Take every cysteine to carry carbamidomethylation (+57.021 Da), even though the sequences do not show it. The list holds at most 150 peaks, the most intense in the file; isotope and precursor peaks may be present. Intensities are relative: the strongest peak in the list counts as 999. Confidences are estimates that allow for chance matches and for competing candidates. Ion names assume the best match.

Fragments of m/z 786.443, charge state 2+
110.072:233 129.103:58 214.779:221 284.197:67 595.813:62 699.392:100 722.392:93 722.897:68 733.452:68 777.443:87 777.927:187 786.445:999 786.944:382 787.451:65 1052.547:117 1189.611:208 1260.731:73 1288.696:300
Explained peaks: y11 at 1052.547 | y12 +H at 1189.611 | b3 +GLI at 284.197 | b7 at 733.452 | b14 at 1288.696 | y1-H2O at 129.103 | precursor-H2O²⁺ at 777.443 | precursor-NH3²⁺ at 777.927 | immonium H at 110.072
Best match: GLIVHGRPSGGISGHK
Chance of being right: 0.90
Modifications: none | Formula: C68H114N24O19 | Calculated mass: 1570.8692 Da | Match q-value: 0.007 | Protein: Malic enzyme NAD-binding domain-containing protein (DPMN_050874, A0A9D4CIQ5) | Location: 22-37 | Observed mass: 1570.871 Da | Stretches of unproven order: G1-I3, G6-R7, P8-G14, H15-K16

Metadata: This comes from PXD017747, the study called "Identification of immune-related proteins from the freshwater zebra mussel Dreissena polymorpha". The sample originates from Dreissena polymorpha. Enzyme: trypsin. Run on Q Exactive HF.